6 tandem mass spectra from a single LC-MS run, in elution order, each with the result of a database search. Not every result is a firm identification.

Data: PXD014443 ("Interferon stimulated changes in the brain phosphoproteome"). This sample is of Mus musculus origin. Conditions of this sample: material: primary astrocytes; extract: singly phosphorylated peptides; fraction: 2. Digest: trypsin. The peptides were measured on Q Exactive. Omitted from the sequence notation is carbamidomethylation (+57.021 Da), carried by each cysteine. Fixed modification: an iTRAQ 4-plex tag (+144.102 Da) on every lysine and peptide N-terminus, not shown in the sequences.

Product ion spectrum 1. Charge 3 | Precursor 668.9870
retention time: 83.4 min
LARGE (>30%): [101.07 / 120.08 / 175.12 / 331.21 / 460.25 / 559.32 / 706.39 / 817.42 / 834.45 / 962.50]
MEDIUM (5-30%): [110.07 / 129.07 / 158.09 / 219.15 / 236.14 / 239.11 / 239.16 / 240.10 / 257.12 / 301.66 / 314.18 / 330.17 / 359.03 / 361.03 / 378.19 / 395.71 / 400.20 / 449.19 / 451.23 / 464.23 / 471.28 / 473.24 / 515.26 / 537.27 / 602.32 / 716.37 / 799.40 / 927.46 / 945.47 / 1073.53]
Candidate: RTS(+79.97)MGGTQQQFVEGVR (likely); alternatively RT(+79.97)SMGGTQQQFVEGVR (unlikely)
What each peak is for the first candidate: y1 +R (175.12); y3 +GV (331.21); y4 +E (460.25); y5 +V (559.32); y6 +F (706.39); y7 +Q (834.45); y8 +Q (962.50); y1-17 (158.09); y3-17 (314.18); b3-98 (471.28); b3-98(2+) (236.14); b4-98 (602.32); b4-98(2+) (301.66); b5-98(2+) (330.17); b6-98 (716.37); b7-98 (817.42); b7-18(2+) (449.19); b8-98 (945.47); b8-98(2+) (473.24); b9-98 (1073.53); b9-98(2+) (537.27); int QQ (257.12); imm Q (101.07); imm F (120.08)

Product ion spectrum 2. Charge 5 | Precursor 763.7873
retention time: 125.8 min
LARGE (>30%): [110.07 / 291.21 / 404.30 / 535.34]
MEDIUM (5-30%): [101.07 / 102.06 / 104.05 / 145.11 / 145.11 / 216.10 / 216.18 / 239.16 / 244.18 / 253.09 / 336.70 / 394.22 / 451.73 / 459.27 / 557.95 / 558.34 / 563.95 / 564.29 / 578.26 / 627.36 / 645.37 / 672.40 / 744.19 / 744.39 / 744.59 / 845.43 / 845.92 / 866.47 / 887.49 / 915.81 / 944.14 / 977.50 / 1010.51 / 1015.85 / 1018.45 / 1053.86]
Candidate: VSQVSLESLEKENVQS(+79.97)PRYLEEDDHMIK (probable)
Mods: phosphorylation on S16 | Formula: C153[13C]9H265N41[15N]3O57PS
What each peak is: y1 +K (291.21); y2 +I (404.30); y3 +M (535.34); y4 +H (672.40); y4(2+) (336.70); y5(2+) +D (394.22); y6(2+) +D (451.73); y12(2+) (845.43); y12(3+) (563.95); b1 +V (244.18); b3 +SQ (459.27); b4 +V (558.34); b5 +S (645.37); b7 +LE (887.49); b13(2+) (866.47); b5-18 (627.36); a1 (216.18); parent-98(5+) (744.19); int SQ (216.10); int DH (253.09); imm Q (101.07); imm E (102.06); imm M (104.05); imm H (110.07); intact tag (145.11); y12(3+) 13C (564.29); parent-98(5+) 13C (744.39); parent-98(5+) 13C2 (744.59)

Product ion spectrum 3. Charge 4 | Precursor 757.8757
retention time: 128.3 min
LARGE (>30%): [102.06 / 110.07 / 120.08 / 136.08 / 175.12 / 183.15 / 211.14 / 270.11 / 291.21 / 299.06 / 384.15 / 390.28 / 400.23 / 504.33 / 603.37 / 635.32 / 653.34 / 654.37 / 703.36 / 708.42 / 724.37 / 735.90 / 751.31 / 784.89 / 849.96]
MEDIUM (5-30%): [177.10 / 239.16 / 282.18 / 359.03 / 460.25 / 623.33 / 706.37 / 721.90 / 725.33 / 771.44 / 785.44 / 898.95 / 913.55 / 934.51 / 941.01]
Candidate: KADGPRPS(+79.97)LDYVELSPLAPSS(+79.97)PQR (likely); alternatively KADGPRPS(+79.97)LDYVELSPLAPS(+79.97)SPQR (unlikely)
What each peak is for the first candidate: y1 +R (175.12); y3 +PQ (400.23); y6 +PSS(+79.97) (751.31); b3 +KAD (603.37); b6 +GPR (913.55); b10(2+) (703.36); b11(2+) +Y (784.89); b13(2+) +VE (898.95); y6-98 (653.34); y7-98 (724.37); y9-98 (934.51); b10-98(2+) (654.37); b11-98(2+) (735.90); b12-98(2+) (785.44); b13-98(2+) (849.96); int PL-28 (183.15); int PL (211.14); int DGP (270.11); int PLA (282.18); imm E (102.06); imm Y (136.08)

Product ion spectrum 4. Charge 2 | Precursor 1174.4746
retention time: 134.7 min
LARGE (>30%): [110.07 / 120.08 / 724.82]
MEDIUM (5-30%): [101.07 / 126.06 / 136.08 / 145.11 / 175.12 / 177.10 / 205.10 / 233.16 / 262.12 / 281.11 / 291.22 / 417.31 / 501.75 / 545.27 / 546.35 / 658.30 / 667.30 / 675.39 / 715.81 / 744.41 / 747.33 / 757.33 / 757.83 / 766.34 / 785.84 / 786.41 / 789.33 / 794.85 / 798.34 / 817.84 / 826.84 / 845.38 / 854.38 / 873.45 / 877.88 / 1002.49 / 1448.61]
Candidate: KEES(+79.97)EESEDDM(+15.99)GFGLFD (confident)
Mods: phosphorylation on S4 and oxidation on M11 | Formula: C90[13C]6H143N20[15N]2O42PS
What each peak is: y2 +FD (281.11); b1 +K (417.31); b2 +E (546.35); b3 +E (675.39); b4-98 (744.41); b5-98 (873.45); b6-98 (1002.49); b9-98(2+) (667.30); b10-98 (1448.61); b10-98(2+) (724.82); b11-98(2+) (798.34); b12-98(2+) (826.84); int GF-28 (177.10); int GF (205.10); int GFG (262.12); imm F (120.08); intact tag (145.11)

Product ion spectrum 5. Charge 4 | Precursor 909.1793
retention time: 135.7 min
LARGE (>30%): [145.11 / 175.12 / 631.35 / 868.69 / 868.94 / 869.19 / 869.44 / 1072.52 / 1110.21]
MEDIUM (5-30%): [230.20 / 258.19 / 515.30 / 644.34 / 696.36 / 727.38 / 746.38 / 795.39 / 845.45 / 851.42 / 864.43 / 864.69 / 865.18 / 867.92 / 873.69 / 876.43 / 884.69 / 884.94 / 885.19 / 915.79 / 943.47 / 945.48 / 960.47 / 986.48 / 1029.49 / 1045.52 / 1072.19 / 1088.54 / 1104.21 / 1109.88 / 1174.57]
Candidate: LQEEM(+15.99)LQREEAESTLQS(+79.97)FRQDVDNASLAR (likely); alternatively LQEEM(+15.99)LQREEAES(+79.97)TLQSFRQDVDNASLAR (unlikely); alternatively LQEEM(+15.99)LQREEAEST(+79.97)LQSFRQDVDNASLAR (unlikely)
What each peak is for the first candidate: y1 +R (175.12); y6 (631.35); y7 +D (746.38); y8 +V (845.45); y9 +D (960.47); y10 +Q (1088.54); y12(2+) +FR (696.36); b1 +L (258.19); b3 +QE (515.30); b4 +E (644.34); y17-98(2+) (945.48); y19-98(2+) (1045.52); b5-64 (727.38); b16-18(2+) (1029.49); a1 (230.20); parent-98(4+) (884.69); intact tag (145.11); parent-98(4+) 13C (884.94); parent-98(4+) 13C2 (885.19)

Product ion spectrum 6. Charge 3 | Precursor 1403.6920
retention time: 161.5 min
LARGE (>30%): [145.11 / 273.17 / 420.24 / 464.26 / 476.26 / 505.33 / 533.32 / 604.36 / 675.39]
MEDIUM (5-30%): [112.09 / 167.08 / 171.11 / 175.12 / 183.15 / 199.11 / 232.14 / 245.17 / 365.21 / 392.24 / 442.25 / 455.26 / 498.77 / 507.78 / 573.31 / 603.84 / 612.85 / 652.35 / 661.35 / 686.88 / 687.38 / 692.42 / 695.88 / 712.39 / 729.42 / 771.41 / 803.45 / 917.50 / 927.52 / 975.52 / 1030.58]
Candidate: QFIAAQNLGPASGLPTPTSS(+79.97)PSSSSLPSPLS(+79.97)PTPRPFGR (unlikely); alternatively QFIAAQNLGPASGLPT(+79.97)PTSSPSSSSLPSPLS(+79.97)PTPRPFGR (unlikely); alternatively QFIAAQNLGPASGLPTPTSS(+79.97)PSSSSLPS(+79.97)PLSPTPRPFGR (unlikely); alternatively QFIAAQNLGPAS(+79.97)GLPTPTSSPSSSSLPSPLS(+79.97)PTPRPFGR (unlikely)
What each peak is for the first candidate: y1 +R (175.12); y2 +G (232.14); y4 +PF (476.26); y6 +PR (729.42); y6(2+) (365.21); y8 +PT (927.52); y8(2+) (464.26); b1 +Q (273.17); b2 +F (420.24); b3 +I (533.32); b4 +A (604.36); b5 +A (675.39); b6 +Q (803.45); b7 +N (917.50); b8 +L (1030.58); y6-17 (712.39); y8-18(2+) (455.26); y9-98(2+) (498.77); y11-98(2+) (603.84); y13-98(2+) (695.88); a1 (245.17); a2 (392.24); a3 (505.33); int LG (171.11); int PT (199.11); imm R-17 (112.09); intact tag (145.11)